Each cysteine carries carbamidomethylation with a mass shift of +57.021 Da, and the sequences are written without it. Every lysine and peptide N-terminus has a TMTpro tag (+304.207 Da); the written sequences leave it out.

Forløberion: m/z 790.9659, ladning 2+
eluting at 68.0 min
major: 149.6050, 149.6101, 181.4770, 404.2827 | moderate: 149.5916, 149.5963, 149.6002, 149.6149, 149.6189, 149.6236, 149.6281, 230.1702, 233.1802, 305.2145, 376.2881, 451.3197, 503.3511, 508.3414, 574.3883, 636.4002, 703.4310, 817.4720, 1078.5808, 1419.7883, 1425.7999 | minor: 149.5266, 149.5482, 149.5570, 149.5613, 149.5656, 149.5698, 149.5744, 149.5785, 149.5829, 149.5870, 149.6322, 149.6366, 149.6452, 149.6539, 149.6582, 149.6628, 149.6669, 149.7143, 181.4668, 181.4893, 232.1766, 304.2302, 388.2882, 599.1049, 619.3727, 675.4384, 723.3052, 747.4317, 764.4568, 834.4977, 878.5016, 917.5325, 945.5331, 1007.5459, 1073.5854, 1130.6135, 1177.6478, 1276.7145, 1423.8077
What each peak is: y1 +K 451.32; y2 +G 508.34; y3 +Q 636.40; y4 +Q 764.46; y5 +N 878.50; y6 +E 1007.55; y7 +A 1078.58; y8 +V 1177.65; b1 +V 404.28; b2 +V 503.35; b3 +A 574.39; b4 +E 703.43; b5 +N 817.47; b6 +Q 945.53; b7 +Q 1073.59; b8 +G 1130.61; y3-NH3 619.37; y4-NH3 747.43; a1 376.29; a4 675.44; a6 917.53; tag ion 305.21
Shortlist:
1. VVAENQQGK | 99%
Modifications: only the fixed ones
Molecular formula: C56[13C]14H119N15[15N]4O21
Mass error: -0.4 ppm
Intensity explained: 40%
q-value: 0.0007
Neutral mass: 1579.917 Da
Termini: one end was not made by the enzyme
Order not fixed by the main ion series: none

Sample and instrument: Organisms in this study: Homo sapiens and Mus musculus. Sample details: run type: fraction series; material: hippocampus; tmt channels: wild type and Crbn knockout mice (4 each); fraction: 4. Protein cleavage by trypsin. Recorded with HCD fragmentation (instrument: Orbitrap Eclipse).